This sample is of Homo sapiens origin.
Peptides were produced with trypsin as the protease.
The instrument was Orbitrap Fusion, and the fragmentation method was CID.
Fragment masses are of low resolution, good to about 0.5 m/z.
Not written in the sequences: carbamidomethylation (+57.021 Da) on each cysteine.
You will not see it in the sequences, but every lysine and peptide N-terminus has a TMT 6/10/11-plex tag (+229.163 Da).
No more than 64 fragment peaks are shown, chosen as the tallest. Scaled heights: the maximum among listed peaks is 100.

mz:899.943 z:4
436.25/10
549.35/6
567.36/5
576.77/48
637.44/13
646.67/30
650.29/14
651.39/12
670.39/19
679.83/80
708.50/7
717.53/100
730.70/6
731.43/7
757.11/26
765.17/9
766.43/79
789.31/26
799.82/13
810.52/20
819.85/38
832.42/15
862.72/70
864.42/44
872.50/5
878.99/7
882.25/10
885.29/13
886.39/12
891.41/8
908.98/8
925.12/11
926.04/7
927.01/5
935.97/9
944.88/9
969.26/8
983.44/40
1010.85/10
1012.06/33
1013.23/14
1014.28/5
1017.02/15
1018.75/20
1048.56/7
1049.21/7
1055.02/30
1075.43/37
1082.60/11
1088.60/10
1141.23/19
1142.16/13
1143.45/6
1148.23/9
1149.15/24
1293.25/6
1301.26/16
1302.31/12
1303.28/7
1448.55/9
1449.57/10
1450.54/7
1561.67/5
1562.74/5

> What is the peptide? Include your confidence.
1. TVYCNVHKHEPLVLFCESCDTLTCR	high, 99%

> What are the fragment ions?
436.25 y3, 650.29 y5, 730.70 b8^2, 765.17 y6, 862.72 b17^3, 864.42 b10^2, 891.41 b18^3, 925.12 y7, 926.04 y7 isotope, 935.97 y15^2, 944.88 b19^3, 969.26 b12^2, 983.44 b20^3, 1012.06 y8, 1013.23 y8 isotope, 1017.02 b21^3, 1018.75 b13^2, 1075.43 b14^2, 1141.23 y9, 1142.16 y9 isotope, 1293.25 b17^2, 1301.26 y10, 1302.31 y10 isotope, 1448.55 y11, 1449.57 y11 isotope, 1561.67 y12, 1562.74 y12 isotope

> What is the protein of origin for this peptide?
Transcription intermediary factor 1-beta (TRIM28, Q13263), residues 206 to 230.

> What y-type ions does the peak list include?
y3, y5, y6, y7, y8, y9, y10, y11, y12 and y15.

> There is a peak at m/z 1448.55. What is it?
Peak m/z 1448.55 -> y11: the last 11 residues (FCESCDTLTCR), charge 1+.